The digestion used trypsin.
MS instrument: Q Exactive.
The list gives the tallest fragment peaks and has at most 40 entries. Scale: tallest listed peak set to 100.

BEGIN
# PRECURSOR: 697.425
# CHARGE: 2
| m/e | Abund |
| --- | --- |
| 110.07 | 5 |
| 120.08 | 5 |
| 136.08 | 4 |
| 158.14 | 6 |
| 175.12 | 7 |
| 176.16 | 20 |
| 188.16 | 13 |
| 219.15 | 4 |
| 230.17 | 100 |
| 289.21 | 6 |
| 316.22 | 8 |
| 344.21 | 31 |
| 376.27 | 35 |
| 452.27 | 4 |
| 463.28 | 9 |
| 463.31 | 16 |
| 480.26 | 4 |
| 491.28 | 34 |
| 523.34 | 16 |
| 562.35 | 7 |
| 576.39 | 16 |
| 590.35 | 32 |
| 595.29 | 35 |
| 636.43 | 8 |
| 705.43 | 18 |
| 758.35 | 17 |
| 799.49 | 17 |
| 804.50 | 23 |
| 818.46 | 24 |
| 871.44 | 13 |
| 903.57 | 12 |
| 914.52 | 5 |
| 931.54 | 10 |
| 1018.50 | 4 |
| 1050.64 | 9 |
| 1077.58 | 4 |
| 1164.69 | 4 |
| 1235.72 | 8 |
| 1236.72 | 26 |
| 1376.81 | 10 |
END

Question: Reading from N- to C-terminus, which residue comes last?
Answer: Lysine, i.e. K.

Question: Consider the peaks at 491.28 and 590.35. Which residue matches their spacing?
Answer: gap=99.07; residue=valine (V); residue mass=99.07

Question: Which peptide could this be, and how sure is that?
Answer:
1. [TMT6plex]-NFVVELSK[TMT6plex] (confident, 99%)

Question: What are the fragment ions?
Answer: 120.08 [imm(F)], 230.17 [cleaved tag], 316.22 [a1], 344.21 [b1], 376.27 [y1], 463.28 [a2], 463.31 [y2], 491.28 [b2], 562.35 [a3], 576.39 [y3], 590.35 [b3], 705.43 [y4], 804.50 [y5], 818.46 [b5], 903.57 [y6], 914.52 [b6-NH3], 931.54 [b6], 1050.64 [y7]

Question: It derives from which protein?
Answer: Uncharacterized protein (NEMVEDRAFT_v1g248429, A7T108), residues 302 to 309.

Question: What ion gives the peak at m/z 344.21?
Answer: Peak m/z 344.21 -> b1: the first residue (N), charge 1+.

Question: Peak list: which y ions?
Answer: y1, y2, y3, y4, y5, y6 and y7.